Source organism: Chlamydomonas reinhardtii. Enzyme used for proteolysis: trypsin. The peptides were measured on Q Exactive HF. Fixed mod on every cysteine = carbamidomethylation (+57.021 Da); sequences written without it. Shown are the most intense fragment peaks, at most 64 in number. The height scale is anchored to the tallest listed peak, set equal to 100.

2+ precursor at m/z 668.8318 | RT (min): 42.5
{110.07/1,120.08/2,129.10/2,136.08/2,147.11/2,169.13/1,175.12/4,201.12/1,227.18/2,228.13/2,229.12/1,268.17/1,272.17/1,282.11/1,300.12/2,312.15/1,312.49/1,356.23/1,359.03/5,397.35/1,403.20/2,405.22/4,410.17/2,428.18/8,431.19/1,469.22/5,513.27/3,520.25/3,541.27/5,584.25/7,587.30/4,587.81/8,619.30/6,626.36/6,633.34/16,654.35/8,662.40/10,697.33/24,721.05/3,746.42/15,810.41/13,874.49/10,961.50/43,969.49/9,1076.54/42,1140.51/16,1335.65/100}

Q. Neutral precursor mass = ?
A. 1335.649 Da [(m/z − 1.00728) × 2].

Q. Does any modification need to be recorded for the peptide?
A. Yes, the following: oxidation on M10.

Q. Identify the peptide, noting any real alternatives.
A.
* VPDSQILDFM(+15.99)R (99%)

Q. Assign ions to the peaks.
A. 120.08 (Imm-F), 169.13 (a2), 175.12 (y1), 282.11 (int. PDS-H2O), 300.12 (int. PDS), 312.15 (b3), 405.22 (y3-CH4SO), 428.18 (int. PDSQ), 469.22 (y3), 513.27 (y8²⁺), 520.25 (y4-CH4SO), 584.25 (y4), 587.30 (y10-CH4SO²⁺), 619.30 (y10²⁺), 633.34 (y5-CH4SO), 697.33 (y5), 746.42 (y6-CH4SO), 810.41 (y6), 961.50 (y8-CH4SO), 1076.54 (y9-CH4SO), 1140.51 (y9)

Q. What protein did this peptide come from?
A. Carbonic anhydrase (CAH3, Q39588), residues 273 to 283.